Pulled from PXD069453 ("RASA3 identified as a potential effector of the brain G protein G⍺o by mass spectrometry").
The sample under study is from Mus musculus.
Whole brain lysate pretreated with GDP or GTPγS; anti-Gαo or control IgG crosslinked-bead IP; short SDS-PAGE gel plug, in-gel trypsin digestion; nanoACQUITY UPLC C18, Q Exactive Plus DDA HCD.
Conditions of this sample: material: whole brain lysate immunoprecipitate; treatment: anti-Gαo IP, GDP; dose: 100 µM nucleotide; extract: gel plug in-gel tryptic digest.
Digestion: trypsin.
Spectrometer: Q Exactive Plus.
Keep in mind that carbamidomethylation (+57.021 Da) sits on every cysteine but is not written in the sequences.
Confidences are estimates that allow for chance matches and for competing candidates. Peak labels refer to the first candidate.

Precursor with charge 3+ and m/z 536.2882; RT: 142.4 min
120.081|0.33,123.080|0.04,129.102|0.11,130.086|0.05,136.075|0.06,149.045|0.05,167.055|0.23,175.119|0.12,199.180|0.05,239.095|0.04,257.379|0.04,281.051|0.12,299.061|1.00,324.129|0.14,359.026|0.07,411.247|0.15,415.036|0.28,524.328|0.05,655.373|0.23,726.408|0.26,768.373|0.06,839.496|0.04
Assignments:
y1 +R: 175.119
y3 +HV: 411.247
y4 +I: 524.328
y5 +M: 655.373
y6 +A: 726.408
y7 +L: 839.496
b3 +EGH: 324.129
b7: 768.373
imm. F: 120.081
Sequence: EGHLPSFLAMIHVR
Probability correct: 99%
Molecular formula: C73H115N21O18S; Calculated monoisotopic mass: 1605.8450 Da; Error: -1.4 ppm; Intensity explained: 40%; Backbone bonds with an ion: 7 of 13; Source protein: Asc-type amino acid transporter 1 (Slc7a10, P63115); Residues whose order the peaks leave open: E1-H3, L4-F7, H12-V13